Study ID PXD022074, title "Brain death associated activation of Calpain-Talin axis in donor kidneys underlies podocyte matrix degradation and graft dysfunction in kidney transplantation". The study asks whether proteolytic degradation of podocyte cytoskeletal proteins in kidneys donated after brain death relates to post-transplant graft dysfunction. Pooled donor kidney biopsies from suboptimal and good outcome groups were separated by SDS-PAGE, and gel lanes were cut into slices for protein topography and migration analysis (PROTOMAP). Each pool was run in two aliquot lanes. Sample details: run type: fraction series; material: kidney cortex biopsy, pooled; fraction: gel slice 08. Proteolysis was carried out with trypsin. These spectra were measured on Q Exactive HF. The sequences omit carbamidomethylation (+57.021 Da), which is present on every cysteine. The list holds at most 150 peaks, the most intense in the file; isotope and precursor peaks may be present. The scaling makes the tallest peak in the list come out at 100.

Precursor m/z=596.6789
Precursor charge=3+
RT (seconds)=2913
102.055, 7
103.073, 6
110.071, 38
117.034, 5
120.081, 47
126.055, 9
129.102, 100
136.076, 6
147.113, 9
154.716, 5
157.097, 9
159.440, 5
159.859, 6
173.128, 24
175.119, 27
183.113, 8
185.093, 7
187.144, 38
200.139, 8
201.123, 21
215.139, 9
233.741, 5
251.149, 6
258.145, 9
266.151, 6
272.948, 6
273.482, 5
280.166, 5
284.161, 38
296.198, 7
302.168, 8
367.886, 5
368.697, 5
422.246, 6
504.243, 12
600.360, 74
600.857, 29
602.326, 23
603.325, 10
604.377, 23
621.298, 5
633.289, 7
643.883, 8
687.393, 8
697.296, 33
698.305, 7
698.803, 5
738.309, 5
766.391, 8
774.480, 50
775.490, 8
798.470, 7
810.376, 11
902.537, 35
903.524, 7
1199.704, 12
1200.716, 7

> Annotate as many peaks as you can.
175.119	y1
604.377	y5
774.480	y7
902.537	y8
1199.704	y11
600.360	y11²⁺
643.883	y12²⁺
687.393	y13²⁺
201.123	b2
302.168	b3
200.139	y3-NH3²⁺
183.113	b2-H2O
284.161	b3-H2O
173.128	a2
157.097	int SP-CO
185.093	int SP
187.144	int TI-CO
215.139	int TI
600.857	y11²⁺ 13C
775.490	y7 13C
1200.716	y11 13C

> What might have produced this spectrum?
- ISTISSPSLQGLTSLKR, probability 0.99